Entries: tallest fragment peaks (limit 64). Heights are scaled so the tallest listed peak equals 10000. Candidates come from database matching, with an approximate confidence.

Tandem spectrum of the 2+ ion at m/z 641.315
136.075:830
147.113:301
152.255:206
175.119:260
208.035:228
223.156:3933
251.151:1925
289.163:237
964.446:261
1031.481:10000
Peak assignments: 175.119 y1 +R | 1031.481 y8 | 251.151 b2 +LH | 223.156 a2
Putative peptide: LHDLPEEC(cam)IR
Estimated confidence: about even
Runners-up: none close
Measured neutral mass: 1280.615 Da

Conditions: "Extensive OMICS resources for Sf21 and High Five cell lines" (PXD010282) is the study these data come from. The study covers Spodoptera frugiperda and Trichoplusia ni. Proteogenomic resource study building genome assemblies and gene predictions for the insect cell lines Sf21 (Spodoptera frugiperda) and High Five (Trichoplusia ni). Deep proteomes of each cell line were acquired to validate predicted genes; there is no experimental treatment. Sample conditions: strain: High Five; material: cells; extract: tryptic peptides, high pH reversed-phase prefractionated; method: MaxQuant Andromeda peak list, HCD FTMS. Digest: trypsin. The peak lists were processed by MaxQuant, which moves fragments of known charge to their 1+ m/z.